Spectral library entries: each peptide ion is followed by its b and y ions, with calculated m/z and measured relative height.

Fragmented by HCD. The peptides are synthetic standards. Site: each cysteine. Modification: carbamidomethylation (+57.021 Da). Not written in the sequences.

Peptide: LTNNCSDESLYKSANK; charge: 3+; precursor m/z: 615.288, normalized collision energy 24
147.113 3 y1
215.139 20 b2
261.156 2 y2
329.182 1 b3
355.695 1 y6(2+)
419.225 4 y4
443.225 3 b4
455.753 4 y8(2+)
520.275 4 y9(2+)
547.320 2 y5
577.788 4 y10(2+)
621.304 17 y11(2+)
701.319 19 y12(2+)
710.383 4 y6
758.341 27 y13(2+)
805.315 2 b7
815.362 100 y14(2+)
849.375 2 b15(2+)
865.886 36 y15(2+)
910.499 2 y8
1039.542 1 y9

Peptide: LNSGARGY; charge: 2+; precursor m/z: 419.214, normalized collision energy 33
182.081 3 y1
228.134 15 b2
239.103 2 y2
305.651 1 y6(2+)
315.166 2 b3
395.204 5 y3
466.241 10 y4
523.262 29 y5
610.294 100 y6
724.337 64 y7

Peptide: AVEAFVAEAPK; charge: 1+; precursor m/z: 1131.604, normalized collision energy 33
147.113 9 y1
171.113 32 b2
244.166 66 y2
300.155 62 b3
315.203 35 y3
371.193 100 b4
444.245 22 y4
515.282 36 y5
518.261 96 b5
614.351 16 y6
617.329 37 b6
688.366 24 b7
761.419 7 y7
817.409 13 b8
832.456 6 y8
888.446 5 b9
961.499 2 y9